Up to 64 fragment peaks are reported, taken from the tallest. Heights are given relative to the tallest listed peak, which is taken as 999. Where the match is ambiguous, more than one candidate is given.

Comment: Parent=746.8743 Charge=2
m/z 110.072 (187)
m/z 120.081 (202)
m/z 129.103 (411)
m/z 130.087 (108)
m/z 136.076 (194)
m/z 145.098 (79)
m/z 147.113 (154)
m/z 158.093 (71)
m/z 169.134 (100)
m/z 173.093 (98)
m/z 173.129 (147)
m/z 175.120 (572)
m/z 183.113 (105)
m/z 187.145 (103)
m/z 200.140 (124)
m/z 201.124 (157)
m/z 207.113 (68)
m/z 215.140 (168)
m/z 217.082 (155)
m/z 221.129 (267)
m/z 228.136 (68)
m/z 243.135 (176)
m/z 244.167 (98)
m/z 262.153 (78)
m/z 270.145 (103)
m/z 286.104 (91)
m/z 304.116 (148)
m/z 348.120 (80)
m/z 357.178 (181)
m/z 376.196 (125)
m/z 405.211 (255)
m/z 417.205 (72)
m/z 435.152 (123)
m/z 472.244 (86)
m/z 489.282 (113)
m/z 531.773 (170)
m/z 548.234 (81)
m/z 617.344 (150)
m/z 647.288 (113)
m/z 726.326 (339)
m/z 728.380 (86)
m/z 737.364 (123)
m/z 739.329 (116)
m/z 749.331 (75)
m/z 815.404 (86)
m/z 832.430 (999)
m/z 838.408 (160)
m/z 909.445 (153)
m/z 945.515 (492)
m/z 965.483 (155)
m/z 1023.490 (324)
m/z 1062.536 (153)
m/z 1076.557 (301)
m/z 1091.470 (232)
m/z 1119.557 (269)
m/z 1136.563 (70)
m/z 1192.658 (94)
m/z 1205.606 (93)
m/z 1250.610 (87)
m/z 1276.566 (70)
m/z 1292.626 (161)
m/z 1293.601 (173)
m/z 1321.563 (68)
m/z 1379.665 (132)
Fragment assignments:
832.43 → y7
175.12 → y1
945.52 → y8
1076.56 → y9
1292.63 → y11
201.12 → b2
617.34 → y5
304.12 → SSE internal
173.13 → a2
1379.67 → y12
376.20 → y3
489.28 → y4
183.11 → b2-H2O
270.15 → b3-H2O
1205.61 → y10
286.10 → SSE-H2O internal
815.40 → y7-NH3
728.38 → y6-NH3
548.23 → b5
262.15 → y2
417.21 → b4
158.09 → y1-NH3
Peptide: ISSEMISQQLNSR (very high, 99%)
Modified residues: none
Monoisotopic mass: 1491.7351 Da
Intensity explained: 40%
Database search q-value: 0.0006
Order not shown by the fragments: S7-Q8

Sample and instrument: Digest: trypsin. Precursor fragmentation: HCD.